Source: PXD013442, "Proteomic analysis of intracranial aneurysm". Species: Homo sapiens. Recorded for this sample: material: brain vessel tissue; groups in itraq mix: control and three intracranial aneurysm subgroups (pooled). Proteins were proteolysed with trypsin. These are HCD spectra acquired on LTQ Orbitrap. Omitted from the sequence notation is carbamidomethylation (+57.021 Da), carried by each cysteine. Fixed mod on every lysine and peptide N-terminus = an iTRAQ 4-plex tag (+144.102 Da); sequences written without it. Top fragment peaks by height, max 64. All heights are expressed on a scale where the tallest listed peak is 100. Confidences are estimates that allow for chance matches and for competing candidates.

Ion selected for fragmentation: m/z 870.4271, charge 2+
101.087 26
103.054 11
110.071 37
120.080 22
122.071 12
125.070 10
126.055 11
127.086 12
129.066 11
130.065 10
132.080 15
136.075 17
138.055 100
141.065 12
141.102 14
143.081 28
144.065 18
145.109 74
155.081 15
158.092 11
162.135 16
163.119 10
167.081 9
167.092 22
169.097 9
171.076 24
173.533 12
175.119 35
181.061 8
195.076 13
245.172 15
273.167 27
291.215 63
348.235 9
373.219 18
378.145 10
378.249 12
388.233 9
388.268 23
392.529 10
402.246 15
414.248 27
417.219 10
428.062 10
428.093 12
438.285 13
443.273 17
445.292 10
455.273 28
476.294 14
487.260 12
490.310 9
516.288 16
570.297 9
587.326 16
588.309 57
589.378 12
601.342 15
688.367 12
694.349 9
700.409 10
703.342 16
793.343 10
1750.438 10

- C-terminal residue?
  Arginine, R.

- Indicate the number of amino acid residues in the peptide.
  Residue count: 13.

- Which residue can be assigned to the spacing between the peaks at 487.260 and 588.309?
  The step is 101.049; threonine (T) has residue mass 101.048 and matches it.

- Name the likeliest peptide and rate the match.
  QVTQSYWDTNPTR
Conf.: 99%
Alternatives: none found

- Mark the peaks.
  136.075 = immonium Y, 145.109 = whole tag, 158.092 = y1-NH3, 175.119 = y1, 245.172 = a1, 273.167 = b1, 373.219 = y3, 445.292 = a3, 455.273 = b3-H2O, 487.260 = y4, 570.297 = y5-H2O, 588.309 = y5, 601.342 = b4, 688.367 = b5, 703.342 = y6

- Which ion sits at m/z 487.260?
  m/z 487.260 represents y4, namely the last 4 residues (NPTR), charge 1+.

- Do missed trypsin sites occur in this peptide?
  Missed sites: 0.